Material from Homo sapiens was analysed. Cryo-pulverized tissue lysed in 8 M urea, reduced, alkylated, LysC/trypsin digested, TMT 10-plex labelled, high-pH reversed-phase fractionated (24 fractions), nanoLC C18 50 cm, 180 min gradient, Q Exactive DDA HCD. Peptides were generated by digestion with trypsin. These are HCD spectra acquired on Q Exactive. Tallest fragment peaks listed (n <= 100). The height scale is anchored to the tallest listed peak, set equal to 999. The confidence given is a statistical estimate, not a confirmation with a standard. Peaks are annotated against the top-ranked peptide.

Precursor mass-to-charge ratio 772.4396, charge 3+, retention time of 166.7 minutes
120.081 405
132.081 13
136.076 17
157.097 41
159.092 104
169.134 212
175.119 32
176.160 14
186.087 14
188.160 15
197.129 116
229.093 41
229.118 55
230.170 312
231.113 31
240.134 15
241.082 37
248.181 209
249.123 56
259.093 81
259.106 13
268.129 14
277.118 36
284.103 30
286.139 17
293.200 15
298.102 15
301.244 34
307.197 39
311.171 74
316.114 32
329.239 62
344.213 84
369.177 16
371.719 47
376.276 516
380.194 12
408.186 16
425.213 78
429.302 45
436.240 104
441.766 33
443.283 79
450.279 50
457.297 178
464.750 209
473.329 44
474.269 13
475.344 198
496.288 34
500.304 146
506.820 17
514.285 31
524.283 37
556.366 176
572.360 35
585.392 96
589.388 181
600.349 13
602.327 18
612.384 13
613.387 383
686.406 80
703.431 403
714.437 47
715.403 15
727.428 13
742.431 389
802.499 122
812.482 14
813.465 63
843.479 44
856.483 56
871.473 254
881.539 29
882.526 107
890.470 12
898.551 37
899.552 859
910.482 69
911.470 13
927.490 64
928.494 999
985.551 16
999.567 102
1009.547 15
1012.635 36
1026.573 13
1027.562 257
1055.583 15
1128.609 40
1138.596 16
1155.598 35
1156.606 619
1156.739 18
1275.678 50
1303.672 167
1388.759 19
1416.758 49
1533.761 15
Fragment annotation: 376.276 [y(1) +K(+229.16)], 475.344 [y(2) +V], 589.388 [y(3) +N], 703.431 [y(4) +N], 802.499 [y(5) +V], 899.552 [y(6) +P], 450.279 [y(6)²⁺], 1012.635 [y(7) +L], 506.820 [y(7)²⁺], 329.239 [b(1) +(+229.16)-V], 443.283 [b(2) +N], 500.304 [b(3) +G], 613.387 [b(4) +L], 742.431 [b(5) +E], 871.473 [b(6) +E], 928.494 [b(7) +G], 1027.562 [b(8) +V], 1156.606 [b(9) +E], 1303.672 [b(10) +F], 1416.758 [b(11) +L], 572.360 [y(3)-NH3], 686.406 [y(4)-NH3], 882.526 [y(6)-NH3], 441.766 [y(6)-NH3²⁺], 910.482 [b(7)-H2O], 911.470 [b(7)-NH3], 1009.547 [b(8)-H2O], 1138.596 [b(9)-H2O], 301.244 [a(1)], 585.392 [a(4)], 714.437 [a(5)], 843.479 [a(6)], 999.567 [a(8)], 1128.609 [a(9)], 1275.678 [a(10)], 1388.759 [a(11)], 157.097 [int(GV)], 169.134 [int(PV-CO)], 197.129 [int(PV)], 229.093 [int(NN)], 229.118 [int(VE)], 241.082 [int(EE-H2O)], 249.123 [int(EF-CO)], 259.093 [int(EE)], 259.106 [int(EF-H2O)], 268.129 [int(EGV-H2O)], 277.118 [int(EF)], 286.139 [int(EGV)], 298.102 [int(EEG-H2O)], 311.171 [int(PVN)], 316.114 [int(EEG)], 425.213 [int(PVNN)], 524.283 [int(PVNNV)], 120.081 [imm F], 230.170 [intact tag]
Putative peptide: (+229.16)-VNGLEEGVEFLPVNNVK(+229.16) (very strong)
PTMs: a TMT 6/10/11-plex tag on the N-terminus and a TMT 6/10/11-plex tag on K17
Molecular formula: C99[13C]8H173N23[15N]2O31
Calculated monoisotopic mass: 2314.2938 Da
Error: +1.4 ppm
Intensity explained: 80%
Backbone bonds with an ion: 16 of 16
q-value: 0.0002
From protein: Suppressor of tumorigenicity 14 protein (ST14, Q9Y5Y6)
Protein positions: 29-45
Measured neutral mass: 2314.297 Da